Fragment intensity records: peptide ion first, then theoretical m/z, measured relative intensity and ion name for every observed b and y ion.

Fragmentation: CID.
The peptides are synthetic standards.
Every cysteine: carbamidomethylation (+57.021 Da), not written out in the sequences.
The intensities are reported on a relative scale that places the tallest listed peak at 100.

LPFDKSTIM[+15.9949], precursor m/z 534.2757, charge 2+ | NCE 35
166.053	4	y(1)+
211.144	4	b(2)+
279.137	1	y(2)+
344.687	1	b(6)++
355.673	1	y(6)++
358.213	2	b(3)+
380.185	1	y(3)+
395.211	1	b(7)++
429.207	5	y(7)++
451.753	1	b(8)++
467.217	1	y(4)+
473.239	2	b(4)+
477.734	100	y(8)++
595.312	3	y(5)+
601.334	1	b(5)+
688.366	1	b(6)+
710.339	9	y(6)+
789.414	3	b(7)+
857.407	24	y(7)+
902.498	10	b(8)+
954.460	4	y(8)+

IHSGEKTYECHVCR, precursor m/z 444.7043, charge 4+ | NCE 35
168.078	1	y(2)++
175.119	2	y(1)+
191.097	1	y(4)+++
198.106	1	b(4)++
217.613	3	y(3)++
218.119	3	b(6)+++
251.150	39	b(2)+
251.801	5	b(7)+++
286.142	3	y(4)++
306.156	1	b(8)+++
326.674	3	b(6)++
335.150	11	y(2)+
338.182	4	b(3)+
341.809	7	y(7)+++
366.157	40	y(5)++
375.492	27	y(8)+++
377.198	4	b(7)++
395.204	6	b(4)+
418.190	10	y(9)+++
430.679	28	y(6)++
434.218	30	y(3)+
458.730	2	b(8)++
461.204	1	y(10)+++
480.212	16	y(11)+++
481.222	8	b(12)+++
509.222	100	y(12)+++
512.210	57	y(7)++
523.251	13	b(9)++
524.246	16	b(5)+
534.566	8	b(13)+++
562.734	33	y(8)++
571.277	4	y(4)+
603.266	3	b(10)++
626.782	1	y(9)++
652.341	17	b(6)+
671.796	4	b(11)++
691.303	1	y(10)++
719.814	2	y(11)++
721.330	1	b(12)++
731.308	2	y(5)+
753.389	1	b(7)+
763.330	3	y(12)++
801.345	1	b(13)++
831.859	1	y(13)++
860.350	2	y(6)+
1023.414	1	y(7)+
1205.526	1	b(10)+

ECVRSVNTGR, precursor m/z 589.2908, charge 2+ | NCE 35
175.119	5	y(1)+
232.140	4	y(2)+
290.081	6	b(2)+
317.169	1	y(6)++
333.188	7	y(3)+
389.149	2	b(3)+
395.220	2	y(7)++
423.200	1	b(7)++
444.754	11	y(8)++
447.231	20	y(4)+
502.235	1	b(9)++
524.769	100	y(9)++
545.250	14	b(4)+
546.299	17	y(5)+
632.282	4	b(5)+
633.331	49	y(6)+
731.350	7	b(6)+
789.433	1	y(7)+
845.393	12	b(7)+
888.501	1	y(8)+
946.441	7	b(8)+
1003.463	20	b(9)+
1048.532	1	y(9)+

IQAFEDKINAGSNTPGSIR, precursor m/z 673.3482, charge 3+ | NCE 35
242.150	11	b(2)+
265.158	1	y(5)++
288.203	1	y(2)+
313.187	6	b(3)+
315.682	1	y(6)++
375.235	1	y(3)+
416.220	1	y(8)++
416.714	1	b(7)++
432.257	2	y(4)+
444.730	1	y(9)++
460.255	2	b(4)+
473.256	1	b(8)++
480.249	1	y(10)++
529.309	32	y(5)+
530.277	10	b(9)++
537.270	2	y(11)++
565.796	3	b(10)++
589.298	2	b(5)+
594.306	1	b(11)++
630.357	14	y(6)+
637.822	4	b(12)++
657.860	1	y(13)++
694.844	3	b(13)++
704.325	2	b(6)+
715.373	4	y(14)++
744.400	6	y(7)+
745.368	24	b(14)++
779.895	9	y(15)++
793.894	1	b(15)++
822.405	1	b(16)++
831.432	4	y(8)+
832.420	3	b(7)+
853.429	21	y(16)++
865.921	1	b(17)++
888.947	100	y(17)++
922.463	1	b(18)++
945.504	4	b(8)+
952.977	1	y(18)++
959.490	3	y(10)+
1059.547	2	b(9)+
1073.533	1	y(11)+
1130.584	2	b(10)+
1186.617	1	y(12)+
1187.605	1	b(11)+
1274.638	1	b(12)+
1388.680	1	b(13)+
1489.728	1	b(14)+

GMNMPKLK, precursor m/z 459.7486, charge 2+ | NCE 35
147.113	7	y(1)+
189.069	15	b(2)+
243.176	1	y(4)++
260.197	6	y(2)+
303.112	33	b(3)+
308.696	1	y(5)++
330.154	1	b(6)++
365.718	60	y(6)++
386.696	1	b(7)++
388.292	3	y(3)+
431.238	23	y(7)++
434.153	13	b(4)+
485.345	100	y(4)+
531.205	1	b(5)+
616.385	32	y(5)+
659.300	3	b(6)+
730.428	86	y(6)+
772.384	31	b(7)+
861.469	1	y(7)+

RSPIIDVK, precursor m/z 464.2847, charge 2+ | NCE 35
147.113	6	y(1)+
244.140	1	b(2)+
246.181	56	y(2)+
284.184	1	b(5)++
294.192	1	y(5)++
341.193	1	b(3)+
341.698	1	b(6)++
342.718	1	y(6)++
361.208	2	y(3)+
386.234	1	y(7)++
391.232	1	b(7)++
454.277	3	b(4)+
474.292	1	y(4)+
567.361	4	b(5)+
587.376	1	y(5)+
682.388	100	b(6)+
684.429	3	y(6)+
771.461	1	y(7)+
781.457	13	b(7)+

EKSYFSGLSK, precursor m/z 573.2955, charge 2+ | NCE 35
234.145	4	y(2)+
258.145	5	b(2)+
328.158	1	b(5)++
345.177	4	b(3)+
347.229	1	y(3)+
371.674	1	b(6)++
404.250	8	y(4)+
491.282	26	y(5)+
500.243	2	b(9)++
508.240	2	b(4)+
508.774	25	y(9)++
638.351	28	y(6)+
655.309	3	b(5)+
742.341	1	b(6)+
799.362	1	b(7)+
801.414	24	y(7)+
888.446	100	y(8)+
912.446	2	b(8)+
999.478	5	b(9)+
1016.541	1	y(9)+

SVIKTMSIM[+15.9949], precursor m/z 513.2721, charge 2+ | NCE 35
166.053	22	y(1)+
187.108	27	b(2)+
265.171	1	b(5)++
279.137	10	y(2)+
300.192	13	b(3)+
330.691	1	b(6)++
366.169	21	y(3)+
374.207	1	b(7)++
420.222	26	y(7)++
428.287	6	b(4)+
430.749	12	b(8)++
469.756	1	y(8)++
497.210	8	y(4)+
529.334	5	b(5)+
598.258	17	y(5)+
660.375	26	b(6)+
726.352	34	y(6)+
747.407	10	b(7)+
839.437	100	y(7)+
860.491	51	b(8)+
938.505	1	y(8)+

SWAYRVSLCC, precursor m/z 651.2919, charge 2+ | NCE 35
274.119	27	b(2)+
339.079	57	y(2)+
345.156	10	b(3)+
382.198	1	b(6)++
452.163	26	y(3)+
479.218	1	y(7)++
482.256	3	b(8)++
508.219	7	b(4)+
514.736	7	y(8)++
539.195	23	y(4)+
562.271	15	b(9)++
638.264	26	y(5)+
664.320	26	b(5)+
763.389	43	b(6)+
794.365	23	y(6)+
850.421	49	b(7)+
957.428	25	y(7)+
963.505	100	b(8)+
1028.465	52	y(8)+
1123.535	57	b(9)+

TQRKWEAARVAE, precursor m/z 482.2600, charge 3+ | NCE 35
148.060	5	y(1)+
219.098	7	y(2)+
230.114	6	b(2)+
257.658	3	b(4)++
308.674	1	y(6)++
318.166	2	y(3)+
350.698	50	b(5)++
373.196	1	y(7)++
386.215	8	b(3)+
415.219	30	b(6)++
450.738	14	b(7)++
466.235	8	y(8)++
474.267	8	y(4)+
486.257	1	b(8)++
514.310	44	b(4)+
530.283	4	y(9)++
545.304	37	y(5)+
564.307	8	b(9)++
608.333	35	y(10)++
613.841	9	b(10)++
616.341	100	y(6)+
649.360	26	b(11)++
672.363	12	y(11)++
700.389	4	b(5)+
745.384	43	y(7)+
829.432	1	b(6)+
900.469	1	b(7)+
931.463	5	y(8)+
971.506	1	b(8)+
1059.558	1	y(9)+

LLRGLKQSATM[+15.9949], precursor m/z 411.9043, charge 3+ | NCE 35
166.053	32	y(1)+
192.142	1	b(3)++
220.653	1	b(4)++
227.175	3	b(2)+
267.101	15	y(2)+
277.195	1	b(5)++
338.138	2	y(3)+
341.165	8	y(6)++
341.242	8	b(6)++
383.277	4	b(3)+
397.707	1	y(7)++
405.271	2	b(7)++
425.170	1	y(4)+
426.218	1	y(8)++
440.298	2	b(4)+
448.787	7	b(8)++
484.306	38	b(9)++
504.269	8	y(9)++
534.830	100	b(10)++
553.229	16	y(5)+
553.382	16	b(5)+
560.811	9	y(10)++
681.324	4	y(6)+
681.477	4	b(6)+
809.536	1	b(7)+

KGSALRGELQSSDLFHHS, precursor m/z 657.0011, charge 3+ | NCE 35
186.124	1	b(2)+
229.142	1	b(5)++
243.109	8	y(2)+
264.122	1	y(4)++
273.156	1	b(3)+
307.193	1	b(6)++
320.664	1	y(5)++
335.703	1	b(7)++
344.193	2	b(4)+
378.177	1	y(6)++
380.168	4	y(3)+
400.225	3	b(8)++
456.767	4	b(9)++
457.277	4	b(5)+
465.209	4	y(8)++
520.796	13	b(10)++
527.236	4	y(4)+
529.239	2	y(9)++
564.312	7	b(11)++
585.781	4	y(10)++
607.828	7	b(12)++
640.320	16	y(5)+
650.302	1	y(11)++
665.341	12	b(13)++
670.399	1	b(7)+
721.884	5	b(14)++
755.347	4	y(6)+
756.863	3	y(13)++
795.418	19	b(15)++
799.442	6	b(8)+
813.405	4	y(14)++
842.379	11	y(7)+
848.924	6	y(15)++
863.947	100	b(16)++
892.440	11	y(16)++
912.526	29	b(9)+
920.950	83	y(17)++
929.411	9	y(8)+
932.477	7	b(17)++
1040.585	4	b(10)+
1057.470	1	y(9)+
1127.617	1	b(11)+
1170.554	1	y(10)+
1214.649	1	b(12)+
1329.676	1	b(13)+
1356.618	1	y(12)+
1442.760	1	b(14)+
1512.719	1	y(13)+
1589.828	1	b(15)+

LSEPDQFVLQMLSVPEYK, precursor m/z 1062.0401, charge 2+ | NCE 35
310.176	6	y(2)+
330.166	1	b(3)+
427.219	1	b(4)+
439.219	1	y(3)+
536.271	100	y(4)+
542.246	2	b(5)+
604.323	1	y(10)++
635.340	9	y(5)+
670.304	2	b(6)+
722.372	23	y(6)+
727.392	1	y(12)++
791.421	3	y(13)++
817.373	5	b(7)+
835.456	13	y(7)+
897.461	28	y(15)++
916.441	6	b(8)+
961.982	3	y(16)++
966.496	16	y(8)+
1005.498	3	y(17)++
1029.525	12	b(9)+
1094.555	14	y(9)+
1157.584	9	b(10)+
1207.639	27	y(10)+
1288.624	8	b(11)+
1306.708	15	y(11)+
1401.708	13	b(12)+
1453.776	11	y(12)+
1488.740	5	b(13)+
1581.834	5	y(13)+
1587.809	23	b(14)+
1684.861	1	b(15)+
1696.861	1	y(14)+
1793.914	3	y(15)+
1813.904	1	b(16)+
1922.957	1	y(16)+
1976.967	1	b(17)+

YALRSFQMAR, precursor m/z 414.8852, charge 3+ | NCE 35
175.119	1	y(1)+
189.102	1	y(3)++
235.108	11	b(2)+
246.156	2	y(2)+
252.650	1	b(4)++
253.131	1	y(4)++
296.166	1	b(5)++
326.665	1	y(5)++
348.192	1	b(3)+
369.700	2	b(6)++
370.181	2	y(6)++
377.197	9	y(3)+
433.730	4	b(7)++
448.232	4	y(7)++
499.250	1	b(8)++
504.774	100	y(8)++
505.255	100	y(4)+
534.768	1	b(9)++
540.293	31	y(9)++
591.325	1	b(5)+
652.324	1	y(5)+
738.393	1	b(6)+
739.356	1	y(6)+
866.452	1	b(7)+